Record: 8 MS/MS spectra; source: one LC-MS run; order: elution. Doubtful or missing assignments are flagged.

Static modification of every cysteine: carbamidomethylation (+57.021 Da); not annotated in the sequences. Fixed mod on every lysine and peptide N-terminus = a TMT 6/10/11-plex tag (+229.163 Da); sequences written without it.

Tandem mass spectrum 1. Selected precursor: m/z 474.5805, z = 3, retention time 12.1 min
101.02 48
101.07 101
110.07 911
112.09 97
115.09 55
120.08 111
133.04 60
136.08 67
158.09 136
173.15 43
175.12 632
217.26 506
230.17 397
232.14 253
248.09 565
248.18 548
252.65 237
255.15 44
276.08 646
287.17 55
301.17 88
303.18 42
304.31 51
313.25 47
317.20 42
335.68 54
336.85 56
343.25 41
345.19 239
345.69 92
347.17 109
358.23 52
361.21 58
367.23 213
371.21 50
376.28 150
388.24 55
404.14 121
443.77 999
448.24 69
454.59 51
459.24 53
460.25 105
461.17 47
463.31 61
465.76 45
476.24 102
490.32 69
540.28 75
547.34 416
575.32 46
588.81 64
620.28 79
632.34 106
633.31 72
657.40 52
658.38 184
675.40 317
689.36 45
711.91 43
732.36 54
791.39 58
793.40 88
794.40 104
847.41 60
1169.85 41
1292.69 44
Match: HHANLCLN(deam)GR - 98%
Modifications: deamidation on N8
Theoretical neutral mass: 1420.7197 Da
Measured neutral mass: 1420.720 Da
Order taken from the database: none
Explained peaks: immonium H = 110.07 | immonium R-NH3 = 112.09 | immonium C(cam) = 133.04 | y1-NH3 = 158.09 | y1 = 175.12 | intact tag = 230.17 | y2 = 232.14 | b2^2+ = 252.65 | b4^2+ = 345.19 | y3 = 347.17 | b1 = 367.23 | y4 = 460.25 | b3 = 575.32 | y5 = 620.28 | y7 = 847.41

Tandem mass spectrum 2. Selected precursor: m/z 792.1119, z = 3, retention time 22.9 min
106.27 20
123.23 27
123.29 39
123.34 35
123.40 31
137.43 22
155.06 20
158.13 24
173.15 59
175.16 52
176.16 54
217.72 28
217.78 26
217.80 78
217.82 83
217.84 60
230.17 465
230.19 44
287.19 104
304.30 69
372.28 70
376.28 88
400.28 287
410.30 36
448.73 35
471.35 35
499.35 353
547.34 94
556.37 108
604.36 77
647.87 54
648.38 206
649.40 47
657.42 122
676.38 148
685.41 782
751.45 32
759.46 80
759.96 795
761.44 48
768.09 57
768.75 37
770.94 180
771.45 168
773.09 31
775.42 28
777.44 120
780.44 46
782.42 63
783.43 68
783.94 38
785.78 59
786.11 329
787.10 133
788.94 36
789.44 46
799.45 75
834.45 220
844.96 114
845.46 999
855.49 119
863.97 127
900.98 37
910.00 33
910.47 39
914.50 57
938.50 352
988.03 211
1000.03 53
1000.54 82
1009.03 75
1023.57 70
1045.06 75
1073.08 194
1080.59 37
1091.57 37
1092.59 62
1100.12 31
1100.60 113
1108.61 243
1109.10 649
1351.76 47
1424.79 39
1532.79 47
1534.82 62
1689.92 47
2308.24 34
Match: no reliable match
Measured neutral mass: 2373.314 Da

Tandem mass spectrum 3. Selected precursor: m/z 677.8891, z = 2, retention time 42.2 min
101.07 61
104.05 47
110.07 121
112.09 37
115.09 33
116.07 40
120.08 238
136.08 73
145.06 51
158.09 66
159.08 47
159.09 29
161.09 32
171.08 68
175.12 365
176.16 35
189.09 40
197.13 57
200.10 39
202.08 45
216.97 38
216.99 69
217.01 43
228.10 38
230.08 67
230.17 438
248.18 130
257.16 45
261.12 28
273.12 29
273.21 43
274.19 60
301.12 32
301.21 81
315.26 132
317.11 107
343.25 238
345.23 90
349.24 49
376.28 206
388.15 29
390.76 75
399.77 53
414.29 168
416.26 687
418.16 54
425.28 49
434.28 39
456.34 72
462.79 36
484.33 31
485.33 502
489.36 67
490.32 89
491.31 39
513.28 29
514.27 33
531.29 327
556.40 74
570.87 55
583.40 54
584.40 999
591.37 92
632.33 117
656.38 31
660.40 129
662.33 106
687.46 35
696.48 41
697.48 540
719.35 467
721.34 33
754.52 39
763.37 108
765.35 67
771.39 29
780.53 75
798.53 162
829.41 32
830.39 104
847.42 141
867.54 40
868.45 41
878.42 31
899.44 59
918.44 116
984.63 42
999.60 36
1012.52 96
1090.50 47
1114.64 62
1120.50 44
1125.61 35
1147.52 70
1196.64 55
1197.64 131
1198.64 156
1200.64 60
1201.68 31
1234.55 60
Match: ILQYGTAGFR - 25% or something else - 75%
Measured neutral mass: 1353.764 Da
Explained peaks: immonium Q = 101.07 | immonium R-NH3 = 112.09 | immonium F = 120.08 | immonium Y = 136.08 | y1-NH3 = 158.09 | y1 = 175.12 | intact tag = 230.17 | a1 = 315.26 | b1 = 343.25 | b2 = 456.34 | a3 = 556.40 | b3 = 584.40 | y7 = 771.39 | y8 = 899.44 | y9 = 1012.52

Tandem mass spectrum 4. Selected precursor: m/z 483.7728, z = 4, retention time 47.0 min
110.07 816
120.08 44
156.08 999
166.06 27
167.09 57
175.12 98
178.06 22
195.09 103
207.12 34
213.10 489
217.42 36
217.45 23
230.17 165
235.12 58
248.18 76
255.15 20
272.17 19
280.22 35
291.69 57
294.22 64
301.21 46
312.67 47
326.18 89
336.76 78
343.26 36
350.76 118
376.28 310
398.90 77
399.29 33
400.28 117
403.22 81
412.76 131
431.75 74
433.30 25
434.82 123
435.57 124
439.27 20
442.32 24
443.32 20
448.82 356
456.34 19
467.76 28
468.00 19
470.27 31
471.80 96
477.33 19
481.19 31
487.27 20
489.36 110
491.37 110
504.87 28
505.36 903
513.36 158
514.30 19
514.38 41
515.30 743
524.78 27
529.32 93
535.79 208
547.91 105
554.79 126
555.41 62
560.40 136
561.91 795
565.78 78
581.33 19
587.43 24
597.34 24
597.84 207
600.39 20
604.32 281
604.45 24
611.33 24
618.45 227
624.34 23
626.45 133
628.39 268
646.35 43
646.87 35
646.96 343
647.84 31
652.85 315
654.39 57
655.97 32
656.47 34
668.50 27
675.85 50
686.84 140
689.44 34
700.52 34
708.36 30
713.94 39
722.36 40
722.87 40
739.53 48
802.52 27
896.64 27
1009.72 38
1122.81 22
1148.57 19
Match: AVDIPHMDIEALK + a sodium ion in place of a proton (+21.982 Da) (site open) - 90%
Measured neutral mass: 1931.062 Da
Explained peaks: immonium H = 110.07 | intact tag = 230.17 | b1 = 301.21 | y1 = 376.28 | b2 = 400.28 | y8^3+ = 403.22 | y5^2+ = 412.76 | b6^2+ = 431.75 | y9^3+ = 435.57 | y6^2+ = 470.27 | PHMD internal = 481.19 | y2 = 489.36 | b3 = 515.30 | y7^2+ = 535.79 | b8^2+ = 554.79 | y3 = 560.40 | a4 = 600.39 | y8^2+ = 604.32 | b9^2+ = 611.33 | b4 = 628.39 | y9^2+ = 652.85 | b10^2+ = 686.84 | b11^2+ = 722.36 | b11^2+ 13C = 722.87

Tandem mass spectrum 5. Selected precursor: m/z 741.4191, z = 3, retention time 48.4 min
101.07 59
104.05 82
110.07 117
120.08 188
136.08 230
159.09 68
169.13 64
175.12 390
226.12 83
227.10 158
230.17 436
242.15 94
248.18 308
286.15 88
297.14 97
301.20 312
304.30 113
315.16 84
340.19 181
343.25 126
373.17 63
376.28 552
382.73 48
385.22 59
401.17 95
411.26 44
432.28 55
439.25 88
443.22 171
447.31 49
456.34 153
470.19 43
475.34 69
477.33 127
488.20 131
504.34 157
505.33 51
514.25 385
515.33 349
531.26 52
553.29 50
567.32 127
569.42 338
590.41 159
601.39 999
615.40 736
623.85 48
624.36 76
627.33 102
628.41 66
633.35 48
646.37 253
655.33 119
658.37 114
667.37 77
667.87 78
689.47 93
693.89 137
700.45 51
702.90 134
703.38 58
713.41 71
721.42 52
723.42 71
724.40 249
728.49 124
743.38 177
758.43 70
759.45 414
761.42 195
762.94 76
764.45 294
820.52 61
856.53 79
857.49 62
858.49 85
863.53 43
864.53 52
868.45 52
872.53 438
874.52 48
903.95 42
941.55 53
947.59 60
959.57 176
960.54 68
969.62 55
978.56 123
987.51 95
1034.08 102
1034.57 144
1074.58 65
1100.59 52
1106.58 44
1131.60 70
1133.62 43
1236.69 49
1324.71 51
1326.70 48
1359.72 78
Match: ITSDLLSN(deam)GIDVYPQK - 98%
Modifications: deamidation on N8
Theoretical neutral mass: 2221.2248 Da
Measured neutral mass: 2221.235 Da
Order taken from the database: T2-D4
Explained peaks: immonium Q = 101.07 | immonium Y = 136.08 | intact tag = 230.17 | y3^2+ = 301.20 | b1 = 343.25 | LSN(deam)G internal = 373.17 | y1 = 376.28 | y4^2+ = 382.73 | N(deam)GID internal = 401.17 | y2 = 504.34 | y3 = 601.39 | y15^3+ = 627.33 | b4 = 646.37 | b5 = 759.45 | y4 = 764.45 | y5 = 863.53 | b6 = 872.53 | b7-H2O = 941.55 | b7 = 959.57 | y6-H2O = 960.54 | y6 = 978.56 | b8 = 1074.58 | b9 = 1131.60 | b11 = 1359.72

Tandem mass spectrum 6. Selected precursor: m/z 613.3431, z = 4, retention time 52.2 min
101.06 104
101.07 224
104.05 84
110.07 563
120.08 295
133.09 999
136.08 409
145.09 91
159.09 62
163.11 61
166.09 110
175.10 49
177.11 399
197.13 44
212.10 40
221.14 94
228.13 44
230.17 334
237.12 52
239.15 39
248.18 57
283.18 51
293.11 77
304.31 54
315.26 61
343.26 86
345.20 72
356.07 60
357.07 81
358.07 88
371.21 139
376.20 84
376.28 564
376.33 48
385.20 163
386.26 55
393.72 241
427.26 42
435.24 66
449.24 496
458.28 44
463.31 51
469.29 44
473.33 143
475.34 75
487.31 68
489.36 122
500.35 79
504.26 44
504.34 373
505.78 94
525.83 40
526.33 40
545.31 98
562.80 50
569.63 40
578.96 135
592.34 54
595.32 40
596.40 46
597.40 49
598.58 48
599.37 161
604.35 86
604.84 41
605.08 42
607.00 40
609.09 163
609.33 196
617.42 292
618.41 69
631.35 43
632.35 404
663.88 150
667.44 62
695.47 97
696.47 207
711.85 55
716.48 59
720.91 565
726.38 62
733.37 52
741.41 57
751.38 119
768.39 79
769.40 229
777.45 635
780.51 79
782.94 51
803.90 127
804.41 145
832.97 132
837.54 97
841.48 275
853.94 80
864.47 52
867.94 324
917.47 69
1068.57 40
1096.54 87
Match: DLSSHQLNEFLAQVLQK plus a sodium ion in place of a proton (+21.982 Da), site not determined - 90%
Measured neutral mass: 2449.343 Da
Explained peaks: immonium Q = 101.07 | immonium H = 110.07 | immonium F = 120.08 | LN internal = 228.13 | intact tag = 230.17 | b1 = 345.20 | b5-H2O^2+ = 376.20 | y1 = 376.28 | b5^2+ = 385.20 | b6^2+ = 449.24 | b2 = 458.28 | y2-NH3 = 487.31 | y2 = 504.34 | b7^2+ = 505.78 | b3 = 545.31 | b8^2+ = 562.80 | a4 = 604.35 | y13^3+ = 607.00 | parent-NH3^4+ = 609.09 | parent-NH3^4+ 13C = 609.33 | y3 = 617.42 | b4 = 632.35 | y9^2+ = 663.88 | b10^2+ = 711.85 | y4 = 716.48 | y10^2+ = 720.91 | a5 = 741.41 | b5-H2O = 751.38 | b11^2+ = 768.39 | b5 = 769.40 | y11^2+ = 777.45 | b12^2+ = 803.90 | b12^2+ 13C = 804.41 | y12-NH3^2+ = 832.97 | y12^2+ = 841.48 | b13^2+ = 867.94 | b14^2+ = 917.47

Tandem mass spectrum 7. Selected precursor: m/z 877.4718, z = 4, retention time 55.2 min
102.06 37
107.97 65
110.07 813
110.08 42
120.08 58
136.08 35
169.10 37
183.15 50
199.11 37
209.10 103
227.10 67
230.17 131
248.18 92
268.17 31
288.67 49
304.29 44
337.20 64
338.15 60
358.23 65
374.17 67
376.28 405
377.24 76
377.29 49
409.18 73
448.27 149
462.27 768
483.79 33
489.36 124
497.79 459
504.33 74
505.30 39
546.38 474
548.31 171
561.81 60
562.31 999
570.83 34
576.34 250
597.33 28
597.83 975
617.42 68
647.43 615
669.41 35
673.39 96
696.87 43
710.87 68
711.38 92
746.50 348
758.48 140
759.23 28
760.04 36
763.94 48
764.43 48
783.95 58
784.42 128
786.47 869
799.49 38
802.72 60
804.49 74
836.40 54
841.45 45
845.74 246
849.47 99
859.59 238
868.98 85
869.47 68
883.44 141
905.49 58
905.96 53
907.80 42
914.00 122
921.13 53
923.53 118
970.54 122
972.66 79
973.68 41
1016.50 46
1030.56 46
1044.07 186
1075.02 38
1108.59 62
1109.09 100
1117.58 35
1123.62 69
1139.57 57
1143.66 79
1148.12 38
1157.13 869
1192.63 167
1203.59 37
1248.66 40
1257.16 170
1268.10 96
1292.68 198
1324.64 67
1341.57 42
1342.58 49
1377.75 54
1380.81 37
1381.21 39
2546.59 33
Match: QFAPIHAEAPEFIEMSVEQEILVTGIK plus a sodium ion in place of a proton (+21.982 Da), site not determined - 90%
Measured neutral mass: 3505.858 Da
Explained peaks: immonium E = 102.06 | immonium H = 110.07 | immonium F = 120.08 | AP internal = 169.10 | PE-CO internal = 199.11 | HA internal = 209.10 | PE internal = 227.10 | intact tag = 230.17 | HAE internal = 338.15 | b1 = 358.23 | PEF internal = 374.17 | y1 = 376.28 | HAEA internal = 409.18 | b6^2+ = 462.27 | y2 = 489.36 | b7^2+ = 497.79 | b2 = 505.30 | y3 = 546.38 | b8^2+ = 562.31 | b3 = 576.34 | b9^2+ = 597.83 | y4 = 647.43 | b4 = 673.39 | b11^2+ = 710.87 | b11^2+ 13C = 711.38 | y5 = 746.50 | a5 = 758.48 | y12^2+ = 783.95 | b12^2+ = 784.42 | b5 = 786.47 | y13^2+ = 849.47 | y6 = 859.59 | y22^3+ = 907.80 | y14^2+ = 914.00 | b6 = 923.53 | y15^2+ = 970.54 | y7 = 972.66 | y16^2+ = 1044.07 | y17^2+ = 1108.59 | y17^2+ 13C = 1109.09 | b8 = 1123.62 | b18^2+ = 1139.57 | y18-H2O^2+ = 1148.12 | y18^2+ = 1157.13 | y19^2+ = 1192.63 | b19^2+ = 1203.59 | y20-NH3^2+ = 1248.66 | y20^2+ = 1257.16 | b20^2+ = 1268.10 | y21^2+ = 1292.68 | b21^2+ = 1324.64 | y10 = 1380.81

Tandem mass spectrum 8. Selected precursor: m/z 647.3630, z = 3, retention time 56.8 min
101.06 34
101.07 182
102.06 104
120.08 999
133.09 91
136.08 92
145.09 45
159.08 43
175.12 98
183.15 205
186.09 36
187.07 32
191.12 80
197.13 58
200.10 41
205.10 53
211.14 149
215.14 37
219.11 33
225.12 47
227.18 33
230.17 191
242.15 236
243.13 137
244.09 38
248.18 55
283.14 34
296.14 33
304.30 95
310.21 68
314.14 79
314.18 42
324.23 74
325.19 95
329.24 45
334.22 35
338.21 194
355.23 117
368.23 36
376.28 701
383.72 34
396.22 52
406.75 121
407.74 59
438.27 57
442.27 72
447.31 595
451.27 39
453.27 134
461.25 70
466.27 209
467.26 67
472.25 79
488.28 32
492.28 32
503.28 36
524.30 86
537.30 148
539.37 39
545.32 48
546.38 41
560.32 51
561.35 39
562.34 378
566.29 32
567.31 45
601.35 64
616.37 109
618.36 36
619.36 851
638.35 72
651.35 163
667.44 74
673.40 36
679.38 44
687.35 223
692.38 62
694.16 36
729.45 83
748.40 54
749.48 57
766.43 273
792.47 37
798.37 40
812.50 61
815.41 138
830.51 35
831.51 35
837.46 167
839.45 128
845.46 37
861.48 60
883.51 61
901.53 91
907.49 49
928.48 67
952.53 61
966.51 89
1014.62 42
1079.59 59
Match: VPLQM(ox)AFDLIDYLR selected as M+1 - 65% or something else - 35%
Measured neutral mass: 1939.067 Da (M+1 peak)
Explained peaks: immonium Q = 101.07 | immonium F = 120.08 | immonium Y = 136.08 | y1 = 175.12 | intact tag = 230.17 | b1 = 329.24 | y3 = 451.27 | b3 = 539.37 | y4 = 566.29 | b4 = 667.44 | y5 = 679.38 | y6 = 792.47 | y7 = 907.49

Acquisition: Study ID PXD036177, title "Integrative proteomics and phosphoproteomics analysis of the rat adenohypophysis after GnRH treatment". Species: Rattus norvegicus. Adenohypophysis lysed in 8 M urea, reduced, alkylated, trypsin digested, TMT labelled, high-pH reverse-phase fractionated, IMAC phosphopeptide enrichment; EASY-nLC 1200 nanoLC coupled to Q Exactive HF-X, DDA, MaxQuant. The peptides come from proteins digested with trypsin. The spectra were recorded with HCD fragmentation.